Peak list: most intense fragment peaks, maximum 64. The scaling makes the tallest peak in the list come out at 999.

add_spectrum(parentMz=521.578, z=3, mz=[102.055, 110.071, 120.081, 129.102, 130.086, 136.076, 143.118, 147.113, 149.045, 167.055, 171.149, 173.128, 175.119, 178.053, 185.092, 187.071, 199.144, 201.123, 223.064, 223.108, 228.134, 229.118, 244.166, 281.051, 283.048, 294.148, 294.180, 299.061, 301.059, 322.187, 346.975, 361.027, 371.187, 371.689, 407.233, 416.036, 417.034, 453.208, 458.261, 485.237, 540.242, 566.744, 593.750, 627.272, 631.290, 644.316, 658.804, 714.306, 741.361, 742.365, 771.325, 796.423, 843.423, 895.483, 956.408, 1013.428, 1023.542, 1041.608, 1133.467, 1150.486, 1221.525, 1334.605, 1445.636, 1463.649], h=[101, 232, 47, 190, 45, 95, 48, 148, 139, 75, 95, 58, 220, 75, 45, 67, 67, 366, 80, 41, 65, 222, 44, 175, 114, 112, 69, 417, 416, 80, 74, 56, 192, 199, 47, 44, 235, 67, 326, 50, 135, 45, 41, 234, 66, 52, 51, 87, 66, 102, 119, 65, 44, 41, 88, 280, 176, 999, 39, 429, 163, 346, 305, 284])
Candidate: VELAHGGQGSSSYDR
Confidence: 0.99
Not ruled out: nothing close
Modifications: none; Bond coverage: 12 of 14; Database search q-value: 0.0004; Measured neutral mass: 1561.712 Da
What each peak is:
y11: 1150.486
a2: 201.123
y13: 1334.605
y14-H2O: 1445.636
y14: 1463.649
y10: 1013.428
y5: 627.272
imm H: 110.071
b2: 229.118
y1: 175.119
y12: 1221.525
y4: 540.242
y7: 771.325
imm E: 102.055
imm Y: 136.076
y9: 956.408
y6: 714.306
LAH internal: 322.187
y3: 453.208
y13-H2O 2+: 658.804
y11-H2O 2+: 566.744
y11-NH3: 1133.467

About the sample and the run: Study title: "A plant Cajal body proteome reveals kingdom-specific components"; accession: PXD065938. Species sampled: Nicotiana benthamiana. Conditions of this sample: material: leaf nuclear fractions and isolated Cajal bodies; extract: fluorescence-activated sorted nuclei and particles, crosslink reversed; method: label-free, Orbitrap Exploris 480, top20 HCD; pooled peak list. Protease: trypsin. Peaks come from MaxQuant's processed lists, in which most multiply charged fragments are given as 1+.